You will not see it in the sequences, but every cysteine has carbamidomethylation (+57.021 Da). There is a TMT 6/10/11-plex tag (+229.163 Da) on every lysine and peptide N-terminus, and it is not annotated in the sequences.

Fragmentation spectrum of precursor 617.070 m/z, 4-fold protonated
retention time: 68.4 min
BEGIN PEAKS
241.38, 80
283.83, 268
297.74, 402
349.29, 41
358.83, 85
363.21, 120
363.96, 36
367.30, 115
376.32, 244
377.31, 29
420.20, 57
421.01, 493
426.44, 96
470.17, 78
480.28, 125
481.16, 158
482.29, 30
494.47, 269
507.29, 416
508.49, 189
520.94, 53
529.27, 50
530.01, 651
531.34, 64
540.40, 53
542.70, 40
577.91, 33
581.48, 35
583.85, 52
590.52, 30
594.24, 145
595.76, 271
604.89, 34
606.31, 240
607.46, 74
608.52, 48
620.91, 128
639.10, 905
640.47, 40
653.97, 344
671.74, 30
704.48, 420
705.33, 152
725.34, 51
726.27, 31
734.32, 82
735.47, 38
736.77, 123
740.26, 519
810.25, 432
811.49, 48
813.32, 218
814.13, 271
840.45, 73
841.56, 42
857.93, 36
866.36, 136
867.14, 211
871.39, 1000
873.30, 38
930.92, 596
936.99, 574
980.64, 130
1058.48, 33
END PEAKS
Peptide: no reliable match

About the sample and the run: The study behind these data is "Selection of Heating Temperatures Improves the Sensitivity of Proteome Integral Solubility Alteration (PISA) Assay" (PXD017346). Taxonomy: Homo sapiens. The study evaluates how the choice of heating temperatures affects the sensitivity of the proteome integral solubility alteration (PISA) thermal shift assay. Human cell line lysate was treated with a ligand (here 10 mM NAD) or control, heated at selected temperatures (52 and 54 °C), and the soluble fractions were compared by TMT-based quantitative proteomics. The sample: material: cell line lysate. Digestion was done with trypsin. MS instrument: Orbitrap Fusion | fragmentation: CID. Expect fragment mass errors of up to 0.5 m/z.